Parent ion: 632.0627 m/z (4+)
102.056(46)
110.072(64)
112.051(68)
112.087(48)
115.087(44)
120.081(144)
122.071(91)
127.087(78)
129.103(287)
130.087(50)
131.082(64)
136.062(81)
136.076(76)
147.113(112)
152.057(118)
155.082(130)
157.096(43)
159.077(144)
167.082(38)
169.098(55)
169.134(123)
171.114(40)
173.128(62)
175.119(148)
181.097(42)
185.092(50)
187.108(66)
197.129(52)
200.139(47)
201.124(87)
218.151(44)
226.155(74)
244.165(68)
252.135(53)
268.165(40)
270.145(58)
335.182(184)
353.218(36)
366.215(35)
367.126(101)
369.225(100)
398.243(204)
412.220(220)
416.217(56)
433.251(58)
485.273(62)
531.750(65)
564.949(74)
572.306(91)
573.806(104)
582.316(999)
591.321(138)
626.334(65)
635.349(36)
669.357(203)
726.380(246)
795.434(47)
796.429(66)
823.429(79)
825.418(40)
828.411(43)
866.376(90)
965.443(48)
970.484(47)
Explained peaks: 102.056 -> imm(E); 129.103 -> y1-18; 130.087 -> y1-17; 147.113 -> y1; 200.139 -> b2; 226.155 -> y2-18; 244.165 -> y2; 252.135 -> int. PGP; 270.145 -> int. PTA; 335.182 -> y7^2; 398.243 -> y4; 412.220 -> y9^2; 416.217 -> b4; 485.273 -> y5; 572.306 -> y6; 669.357 -> y7; 726.380 -> y8; 823.429 -> y9; 828.411 -> b8; 970.484 -> b10
What it could be:
1. KAESPLSDAAAS(ph)PKPTAPGPSSPGPK, probability 0.70
2. KAESPLSDAAASPKPT(ph)APGPSSPGPK, probability 0.20
Same sequence; the site is what is uncertain.
Organism: Neurospora crassa | Precursor neutral mass: 2524.222 Da

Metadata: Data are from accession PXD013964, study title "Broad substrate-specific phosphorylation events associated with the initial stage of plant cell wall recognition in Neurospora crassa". Species: Neurospora crassa. Cleaved with trypsin. Measured on Q Exactive.